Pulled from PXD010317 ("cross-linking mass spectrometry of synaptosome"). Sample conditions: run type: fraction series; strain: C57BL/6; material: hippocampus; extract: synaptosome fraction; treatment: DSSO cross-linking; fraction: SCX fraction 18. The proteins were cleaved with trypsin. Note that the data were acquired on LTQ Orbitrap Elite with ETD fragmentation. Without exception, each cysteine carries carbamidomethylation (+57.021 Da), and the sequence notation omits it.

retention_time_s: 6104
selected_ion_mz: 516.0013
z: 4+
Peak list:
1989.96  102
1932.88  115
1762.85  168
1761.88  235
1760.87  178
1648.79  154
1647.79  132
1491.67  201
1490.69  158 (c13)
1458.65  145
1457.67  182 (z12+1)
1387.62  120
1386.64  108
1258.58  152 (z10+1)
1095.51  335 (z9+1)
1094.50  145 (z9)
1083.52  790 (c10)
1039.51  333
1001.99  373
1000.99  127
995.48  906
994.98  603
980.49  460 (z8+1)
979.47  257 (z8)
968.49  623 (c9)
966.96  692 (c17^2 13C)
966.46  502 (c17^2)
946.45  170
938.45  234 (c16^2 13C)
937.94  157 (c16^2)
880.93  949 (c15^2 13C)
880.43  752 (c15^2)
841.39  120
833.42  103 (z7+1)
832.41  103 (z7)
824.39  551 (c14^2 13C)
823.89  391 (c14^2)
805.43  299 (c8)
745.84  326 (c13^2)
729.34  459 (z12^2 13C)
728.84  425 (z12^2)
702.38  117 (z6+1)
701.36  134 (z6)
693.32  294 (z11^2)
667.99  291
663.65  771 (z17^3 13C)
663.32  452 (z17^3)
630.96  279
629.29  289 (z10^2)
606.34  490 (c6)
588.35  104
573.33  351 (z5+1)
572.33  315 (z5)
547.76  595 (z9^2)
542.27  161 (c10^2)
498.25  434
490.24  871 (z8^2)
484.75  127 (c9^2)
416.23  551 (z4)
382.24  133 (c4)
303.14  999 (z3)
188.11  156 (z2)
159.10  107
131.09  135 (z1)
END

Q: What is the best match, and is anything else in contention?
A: GLPPSHAQYDFMERLDGK (confidence 99%)